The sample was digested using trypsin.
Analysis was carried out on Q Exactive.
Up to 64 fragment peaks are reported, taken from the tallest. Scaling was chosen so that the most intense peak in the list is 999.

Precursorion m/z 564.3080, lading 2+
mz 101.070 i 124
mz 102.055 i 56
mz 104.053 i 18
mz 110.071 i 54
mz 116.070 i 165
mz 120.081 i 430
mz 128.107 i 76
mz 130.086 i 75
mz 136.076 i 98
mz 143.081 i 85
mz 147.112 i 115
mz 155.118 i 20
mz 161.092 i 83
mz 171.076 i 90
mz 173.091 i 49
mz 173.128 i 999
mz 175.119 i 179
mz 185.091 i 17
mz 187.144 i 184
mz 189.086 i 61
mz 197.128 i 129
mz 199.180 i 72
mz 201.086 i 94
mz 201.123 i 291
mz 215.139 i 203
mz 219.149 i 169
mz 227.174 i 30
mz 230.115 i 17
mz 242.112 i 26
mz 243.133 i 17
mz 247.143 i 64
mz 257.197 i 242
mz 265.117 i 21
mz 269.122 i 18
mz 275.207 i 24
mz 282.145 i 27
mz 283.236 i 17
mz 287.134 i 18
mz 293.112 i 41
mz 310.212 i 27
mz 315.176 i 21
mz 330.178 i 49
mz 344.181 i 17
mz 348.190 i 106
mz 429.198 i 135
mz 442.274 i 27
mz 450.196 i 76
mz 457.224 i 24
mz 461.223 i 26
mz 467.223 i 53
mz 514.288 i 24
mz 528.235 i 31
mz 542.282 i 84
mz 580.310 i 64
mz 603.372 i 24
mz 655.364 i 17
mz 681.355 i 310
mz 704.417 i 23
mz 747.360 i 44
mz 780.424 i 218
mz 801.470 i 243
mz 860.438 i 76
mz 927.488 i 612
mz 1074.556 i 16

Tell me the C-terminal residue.
Arginine, written R.

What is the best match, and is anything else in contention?
TVFVTLYER
Reliability: confident

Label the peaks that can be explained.
102.055 immonium E, 120.081 immonium F, 136.076 immonium Y, 173.128 a2, 175.119 y1, 187.144 internal TL-CO, 197.128 internal TL-H2O, 201.123 b2, 215.139 internal TL, 219.149 internal VF-CO, 247.143 internal VF, 265.117 internal YE-CO, 282.145 y4-NH3²⁺, 287.134 y2-NH3, 293.112 internal YE, 330.178 b3-H2O, 348.190 b3, 450.196 y3-NH3, 467.223 y3, 580.310 y4, 681.355 y5, 780.424 y6, 927.488 y7

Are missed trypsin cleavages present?
Count: 0.

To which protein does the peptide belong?
Valine--tRNA ligase (valS, A0AA87NSA3, Treponema medium), residues 164 to 172.

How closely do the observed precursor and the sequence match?
The calculated m/z comes out at 564.3084, for an error of -0.7 ppm.

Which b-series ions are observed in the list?
b2 and b3.